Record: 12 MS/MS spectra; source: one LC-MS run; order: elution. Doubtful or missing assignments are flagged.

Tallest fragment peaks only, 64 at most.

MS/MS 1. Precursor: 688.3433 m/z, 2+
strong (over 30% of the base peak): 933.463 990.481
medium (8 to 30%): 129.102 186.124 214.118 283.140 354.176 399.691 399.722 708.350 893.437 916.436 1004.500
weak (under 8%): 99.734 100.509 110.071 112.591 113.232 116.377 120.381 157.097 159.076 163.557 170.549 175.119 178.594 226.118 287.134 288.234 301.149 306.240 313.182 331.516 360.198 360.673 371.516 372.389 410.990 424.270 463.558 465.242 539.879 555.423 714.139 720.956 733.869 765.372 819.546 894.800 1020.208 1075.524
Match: no peptide assigned

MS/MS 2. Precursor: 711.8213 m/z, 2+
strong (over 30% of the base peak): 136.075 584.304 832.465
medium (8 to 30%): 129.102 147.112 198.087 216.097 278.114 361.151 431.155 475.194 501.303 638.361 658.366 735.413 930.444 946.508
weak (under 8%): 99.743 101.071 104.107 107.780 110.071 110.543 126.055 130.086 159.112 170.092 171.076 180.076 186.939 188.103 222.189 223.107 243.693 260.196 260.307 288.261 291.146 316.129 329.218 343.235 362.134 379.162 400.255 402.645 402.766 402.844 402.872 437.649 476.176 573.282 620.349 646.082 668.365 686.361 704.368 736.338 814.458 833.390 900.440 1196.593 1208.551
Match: QSYNPPHTAS[+79.9663]IK (prob. 85%); alternatively QSYNPPHT[+79.9663]ASIK (prob. 15%)
The peaks do not settle the modification site.
Precursor error: -4.2 ppm
Ion assignments, assuming the first: 832.465 = y8-H3PO4, 136.075 = imm. Y, 638.361 = y6-H3PO4, 735.413 = y7-H3PO4, 946.508 = y9-H3PO4, 475.194 = b4-H2O, 501.303 = y5-H3PO4, 930.444 = y8, 278.114 = int. YN, 147.112 = y1, 361.151 = b3-H2O, 129.102 = y1-H2O, 216.097 = b2, 198.087 = b2-H2O, 833.390 = y7, 101.071 = a1, 476.176 = b4-NH3, 1196.593 = y11-H3PO4, 379.162 = b3, 736.338 = y6, 110.071 = imm. H, 130.086 = y1-NH3, 329.218 = y3-H3PO4, 362.134 = b3-NH3, 188.103 = a2, 400.255 = y4-H3PO4, 260.196 = y2

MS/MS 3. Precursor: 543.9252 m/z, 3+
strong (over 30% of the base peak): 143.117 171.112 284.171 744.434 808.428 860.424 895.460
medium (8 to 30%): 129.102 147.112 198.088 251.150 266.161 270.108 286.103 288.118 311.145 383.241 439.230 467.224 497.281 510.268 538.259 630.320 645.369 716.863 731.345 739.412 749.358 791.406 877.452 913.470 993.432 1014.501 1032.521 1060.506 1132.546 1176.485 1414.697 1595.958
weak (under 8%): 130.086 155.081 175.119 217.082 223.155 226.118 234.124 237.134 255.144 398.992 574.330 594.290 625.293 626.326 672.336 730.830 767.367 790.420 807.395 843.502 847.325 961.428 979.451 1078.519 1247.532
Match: VATDLHSS[+79.9663]LENVHK (prob. 95%)
Precursor error: -1.3 ppm
Ion assignments: 143.117 = a2, 895.460 = y8-H3PO4, 171.112 = b2, 284.171 = y2, 808.428 = y7-H3PO4, 266.161 = y2-H2O, 467.224 = int. TDLH, 251.150 = int. LH, 497.281 = y4, 129.102 = y1-H2O, 147.112 = y1, 270.108 = int. ATD-H2O, 288.118 = int. ATD, 739.412 = y6, 383.241 = y3, 993.432 = y8, 1032.521 = y9-H3PO4, 716.863 = y13-H3PO4++, 217.082 = int. TD, 1247.532 = b11, 237.134 = int. VH, 223.155 = int. LH-CO, 130.086 = y1-NH3, 626.326 = y5

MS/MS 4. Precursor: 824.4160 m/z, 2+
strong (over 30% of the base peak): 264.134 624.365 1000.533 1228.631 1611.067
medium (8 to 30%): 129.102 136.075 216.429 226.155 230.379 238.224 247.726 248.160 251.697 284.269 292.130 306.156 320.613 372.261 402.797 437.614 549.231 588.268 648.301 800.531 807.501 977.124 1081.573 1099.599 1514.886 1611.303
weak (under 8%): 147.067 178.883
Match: [+57.0215]-AYQEVLQEEEPKK (prob. 30%)
Ion assignments: 264.134 = a2, 1000.533 = y8, 136.075 = imm. Y, 1099.599 = y9, 549.231 = b4, 292.130 = b2, 372.261 = y3, 648.301 = b5, 129.102 = y1-H2O

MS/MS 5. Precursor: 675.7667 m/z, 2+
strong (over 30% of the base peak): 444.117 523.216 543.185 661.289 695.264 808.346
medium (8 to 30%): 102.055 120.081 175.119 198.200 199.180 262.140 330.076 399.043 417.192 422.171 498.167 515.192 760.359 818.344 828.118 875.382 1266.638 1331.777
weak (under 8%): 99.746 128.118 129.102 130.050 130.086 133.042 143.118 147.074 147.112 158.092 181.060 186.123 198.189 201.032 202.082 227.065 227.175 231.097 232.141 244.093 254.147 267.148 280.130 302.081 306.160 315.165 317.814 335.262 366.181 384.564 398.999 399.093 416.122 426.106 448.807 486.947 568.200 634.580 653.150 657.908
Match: C[+39.9949]GENVIGDTC[+57.0215]DK (prob. 75%)
Ion assignments: 695.264 = y6, 808.346 = y7, 543.185 = b5, 523.216 = y4, 444.117 = b4, 330.076 = b3, 422.171 = y3, 515.192 = a5, 102.055 = imm. E, 262.140 = y2, 416.122 = a4, 426.106 = b4-H2O, 244.093 = int. EN, 147.112 = y1, 129.102 = y1-H2O, 302.081 = a3, 201.032 = b2, 130.086 = y1-NH3, 133.042 = imm. C(cam)

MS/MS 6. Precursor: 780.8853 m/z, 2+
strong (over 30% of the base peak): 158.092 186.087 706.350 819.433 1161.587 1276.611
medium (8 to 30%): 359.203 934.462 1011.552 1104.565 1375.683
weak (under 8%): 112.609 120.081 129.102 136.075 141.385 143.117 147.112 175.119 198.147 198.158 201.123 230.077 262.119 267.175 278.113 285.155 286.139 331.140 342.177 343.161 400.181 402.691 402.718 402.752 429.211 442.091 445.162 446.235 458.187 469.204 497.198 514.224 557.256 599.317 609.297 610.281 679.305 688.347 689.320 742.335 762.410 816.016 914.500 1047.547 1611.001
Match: [+57.0215]-GAVDGGLDIPYSPSR (prob. 65%)
Ion assignments: 706.350 = y6, 819.433 = y7, 1276.611 = y12, 186.087 = b2, 1161.587 = y11, 158.092 = a2, 934.462 = y8, 1375.683 = y13, 1104.565 = y10, 359.203 = y3, 742.335 = b8, 1047.547 = y9, 175.119 = y1, 285.155 = b3, 446.235 = y4, 342.177 = y3-NH3, 689.320 = y6-NH3, 514.224 = b6, 343.161 = int. AVDG, 609.297 = y5, 136.075 = imm. Y, 688.347 = y13++, 400.181 = b4, 286.139 = int. AVD, 230.077 = int. DGG, 429.211 = y4-NH3

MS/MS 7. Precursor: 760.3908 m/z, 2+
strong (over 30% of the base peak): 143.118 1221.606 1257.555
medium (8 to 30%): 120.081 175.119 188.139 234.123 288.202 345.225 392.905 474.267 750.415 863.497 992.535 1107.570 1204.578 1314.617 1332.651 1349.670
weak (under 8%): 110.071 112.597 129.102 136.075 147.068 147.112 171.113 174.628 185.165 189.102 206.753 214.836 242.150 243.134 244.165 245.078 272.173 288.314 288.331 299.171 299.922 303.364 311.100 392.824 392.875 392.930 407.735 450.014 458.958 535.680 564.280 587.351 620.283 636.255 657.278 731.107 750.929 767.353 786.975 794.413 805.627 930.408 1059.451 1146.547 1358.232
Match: [+57.0215]-IQNDELYLEGIR (prob. 85%)
Precursor error: -0.5 ppm
Ion assignments: 1221.606 = y10, 143.118 = a1, 288.202 = y2, 1349.670 = y11, 1332.651 = y11-NH3, 1107.570 = y9, 863.497 = y7, 992.535 = y8, 750.415 = y6, 345.225 = y3, 175.119 = y1, 1204.578 = y10-NH3, 474.267 = y4, 587.351 = y5, 136.075 = imm. Y, 299.171 = b2, 657.278 = b5, 245.078 = int. DE, 171.113 = b1, 243.134 = int. EL

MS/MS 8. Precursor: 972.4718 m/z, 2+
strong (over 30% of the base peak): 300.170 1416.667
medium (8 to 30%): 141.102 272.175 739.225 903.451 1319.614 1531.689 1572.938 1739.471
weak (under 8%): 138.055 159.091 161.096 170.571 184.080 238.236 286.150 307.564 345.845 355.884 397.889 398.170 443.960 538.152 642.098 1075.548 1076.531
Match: IWLDPN[+0.9840]ETATIQNANSR (prob. 75%)
Ion assignments: 1416.667 = y13, 300.170 = b2, 272.175 = a2, 903.451 = y8, 1319.614 = y12, 1531.689 = y14, 1075.548 = y10, 159.091 = imm. W

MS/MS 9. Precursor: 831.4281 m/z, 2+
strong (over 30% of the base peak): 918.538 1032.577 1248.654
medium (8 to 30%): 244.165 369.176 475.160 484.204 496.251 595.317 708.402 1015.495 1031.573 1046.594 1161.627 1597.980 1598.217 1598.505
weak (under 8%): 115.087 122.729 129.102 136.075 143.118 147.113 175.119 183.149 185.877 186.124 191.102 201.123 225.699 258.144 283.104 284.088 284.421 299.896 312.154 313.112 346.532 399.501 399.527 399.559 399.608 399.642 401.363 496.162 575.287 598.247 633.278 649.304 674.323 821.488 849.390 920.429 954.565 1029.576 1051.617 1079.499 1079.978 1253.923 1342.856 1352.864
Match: QN[+0.9840]GISDQPIIVYASR (prob. 90%)
Precursor error: -0.2 ppm
Ion assignments: 918.538 = y8, 1248.654 = y11, 1046.594 = y9, 595.317 = y5, 1161.627 = y10, 484.204 = b5-NH3, 496.251 = y4, 708.402 = y6, 1029.576 = y9-NH3, 283.104 = b3-H2O, 821.488 = y7, 175.119 = y1, 598.247 = b6-H2O, 284.088 = b3-NH3, 258.144 = int. GIS, 136.075 = imm. Y, 201.123 = int. IS

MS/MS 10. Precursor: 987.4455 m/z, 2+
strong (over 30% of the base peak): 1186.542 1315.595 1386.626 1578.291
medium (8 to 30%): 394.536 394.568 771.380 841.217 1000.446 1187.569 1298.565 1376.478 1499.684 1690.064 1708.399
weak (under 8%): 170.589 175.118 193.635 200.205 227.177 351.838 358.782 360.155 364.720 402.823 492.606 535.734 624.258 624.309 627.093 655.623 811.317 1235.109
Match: GTSNDLAESVNDFSQFSR (prob. 99%)
Precursor error: +0.1 ppm
Ion assignments: 1186.542 = y10, 1386.626 = y12, 1315.595 = y11, 1000.446 = y8, 771.380 = y6, 1298.565 = y11-NH3, 1499.684 = y13, 175.118 = y1, 624.309 = y5, 360.155 = b4

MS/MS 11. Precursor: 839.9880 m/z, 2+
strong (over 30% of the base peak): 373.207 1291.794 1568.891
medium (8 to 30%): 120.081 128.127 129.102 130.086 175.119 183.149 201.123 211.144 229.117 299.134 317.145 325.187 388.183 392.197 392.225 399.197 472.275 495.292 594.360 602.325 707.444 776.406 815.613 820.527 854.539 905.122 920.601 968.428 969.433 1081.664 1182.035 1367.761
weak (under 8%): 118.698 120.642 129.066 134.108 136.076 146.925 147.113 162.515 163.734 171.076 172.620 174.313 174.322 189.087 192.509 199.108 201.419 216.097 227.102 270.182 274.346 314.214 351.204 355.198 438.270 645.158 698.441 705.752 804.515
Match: TSQAPINLGVLIVPEK (prob. 99%)
Precursor error: -3.0 ppm
Ion assignments: 1291.794 = y12, 373.207 = y3, 472.275 = y4, 854.539 = y8, 299.134 = b3-H2O, 317.145 = b3, 1081.664 = y10, 388.183 = b4, 594.360 = int. PINLGV, 129.102 = y1-H2O, 325.187 = int. PIN, 183.149 = int. PI-CO, 495.292 = int. PINLG, 130.086 = y1-NH3, 211.144 = int. PI, 355.198 = y3-H2O, 147.113 = y1, 227.102 = int. PE, 438.270 = int. PINL, 698.441 = y6, 216.097 = int. SQ, 270.182 = int. LGV, 199.108 = int. PE-CO, 171.076 = b2-H2O, 189.087 = b2

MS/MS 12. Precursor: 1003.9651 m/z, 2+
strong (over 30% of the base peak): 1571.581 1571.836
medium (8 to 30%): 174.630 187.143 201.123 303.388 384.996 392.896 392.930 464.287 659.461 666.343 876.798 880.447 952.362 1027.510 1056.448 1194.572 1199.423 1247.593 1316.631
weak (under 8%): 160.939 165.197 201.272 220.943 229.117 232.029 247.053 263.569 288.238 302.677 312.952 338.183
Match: VTIDDDTGYFVDSN[+0.9840]GFIK (prob. 85%)
Precursor error: -0.0 ppm
Ion assignments: 1027.510 = y9, 1247.593 = y11, 201.123 = b2, 464.287 = y4, 666.343 = y6, 880.447 = y8

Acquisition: The sample is from Schistosoma mansoni. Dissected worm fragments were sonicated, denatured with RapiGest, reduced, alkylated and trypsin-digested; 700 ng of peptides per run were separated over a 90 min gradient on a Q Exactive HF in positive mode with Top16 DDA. Conditions of this sample: material: esophageal fragment of adult worm; time: adult, 45 days after mouse infection. Digestion was done with trypsin. Instrument of acquisition: Q Exactive HF.